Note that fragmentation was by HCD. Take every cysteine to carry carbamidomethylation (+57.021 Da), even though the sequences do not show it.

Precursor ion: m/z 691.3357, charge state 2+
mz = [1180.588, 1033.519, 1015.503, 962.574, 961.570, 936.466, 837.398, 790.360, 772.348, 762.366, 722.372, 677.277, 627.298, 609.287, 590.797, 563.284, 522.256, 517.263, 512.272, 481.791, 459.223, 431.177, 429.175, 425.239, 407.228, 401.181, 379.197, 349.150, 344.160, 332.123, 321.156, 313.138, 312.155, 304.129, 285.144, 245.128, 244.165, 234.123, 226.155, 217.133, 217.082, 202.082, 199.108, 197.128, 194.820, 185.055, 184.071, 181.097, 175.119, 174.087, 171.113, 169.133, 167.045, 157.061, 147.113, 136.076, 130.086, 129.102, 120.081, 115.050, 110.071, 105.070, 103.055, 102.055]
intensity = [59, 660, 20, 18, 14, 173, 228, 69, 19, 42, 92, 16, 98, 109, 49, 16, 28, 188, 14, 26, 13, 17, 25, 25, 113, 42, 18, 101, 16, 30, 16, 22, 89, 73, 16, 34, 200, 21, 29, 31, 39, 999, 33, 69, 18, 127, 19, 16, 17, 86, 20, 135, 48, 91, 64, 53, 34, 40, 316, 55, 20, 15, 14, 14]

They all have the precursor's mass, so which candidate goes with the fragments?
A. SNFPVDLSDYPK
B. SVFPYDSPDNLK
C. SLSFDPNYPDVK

(A)
Counting the matched b and y ions gives 14 for A, 1 for B and 1 for C.

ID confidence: 99%
Identified fragments: 147.11 -> y1+, 244.17 -> y2+, 407.23 -> y3+, 522.26 -> y4+, 609.29 -> y5+, 722.37 -> y6+, 837.40 -> y7+, 936.47 -> y8+, 1033.52 -> y9+, 517.26 -> y9++, 1180.59 -> y10+, 590.80 -> y10++, 202.08 -> b2+, 349.15 -> b3+, 129.10 -> y1-H2O+, 130.09 -> y1-NH3+, 226.16 -> y2-H2O+, 1015.50 -> y9-H2O+, 184.07 -> b2-H2O+, 185.06 -> b2-NH3+, 332.12 -> b3-NH3+, 429.18 -> b4-NH3+, 174.09 -> a2+, 321.16 -> a3+, 169.13 -> internal-PV-CO, 197.13 -> internal-PV, 217.13 -> internal-FP-CO, 245.13 -> internal-FP, 312.16 -> internal-PVD, 425.24 -> internal-PVDL, 431.18 -> internal-DLSD, 459.22 -> internal-FPVD, 512.27 -> internal-PVDLS, 627.30 -> internal-PVDLSD, 120.08 -> imm(F), 136.08 -> imm(Y)